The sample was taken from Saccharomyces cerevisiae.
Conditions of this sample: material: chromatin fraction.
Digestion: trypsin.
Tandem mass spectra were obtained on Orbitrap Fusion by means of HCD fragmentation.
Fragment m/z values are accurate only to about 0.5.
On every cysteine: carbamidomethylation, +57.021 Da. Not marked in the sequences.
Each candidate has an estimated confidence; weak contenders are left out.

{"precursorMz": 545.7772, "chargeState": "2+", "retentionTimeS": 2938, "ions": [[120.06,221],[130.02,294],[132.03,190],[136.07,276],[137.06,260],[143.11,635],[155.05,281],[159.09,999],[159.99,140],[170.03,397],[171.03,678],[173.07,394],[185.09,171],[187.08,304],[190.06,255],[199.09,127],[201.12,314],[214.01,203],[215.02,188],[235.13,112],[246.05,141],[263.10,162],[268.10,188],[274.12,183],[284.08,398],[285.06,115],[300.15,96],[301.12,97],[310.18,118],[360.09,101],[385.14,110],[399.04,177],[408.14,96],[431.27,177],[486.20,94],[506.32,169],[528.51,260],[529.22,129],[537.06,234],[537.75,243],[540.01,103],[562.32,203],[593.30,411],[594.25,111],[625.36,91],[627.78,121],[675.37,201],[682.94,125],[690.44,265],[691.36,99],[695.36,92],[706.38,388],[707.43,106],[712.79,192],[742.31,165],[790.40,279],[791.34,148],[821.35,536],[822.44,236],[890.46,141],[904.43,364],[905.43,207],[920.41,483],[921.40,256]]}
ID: WNDIMYIK(+8.01)
Posterior probability: 99%
Runners-up: nothing close
Mods: a heavy SILAC label on K8
Molecular formula: C45[13C]6H75N9[15N]2O13S
Calculated mass: 1089.5409 Da
Precursor error: -0.9 ppm
From protein: Oxysterol-binding protein homolog 7 (OSH7, P38755)
Protein's organism: Saccharomyces cerevisiae
Neutral mass: 1089.540 Da
Order not fixed by the main ion series: none
Assigned peaks: y1 = 155.05; y2 = 268.10; y3 = 431.27; y4 = 562.32; y5 = 675.37; y6 = 790.40; y7 = 904.43; b2 = 301.12; b4 = 529.22; b2-NH3 = 284.08; b3-NH3 = 399.04; parent-H2O^2 = 537.06; imm(Y) = 136.07; y6 M+1 = 791.34; y7 M+1 = 905.43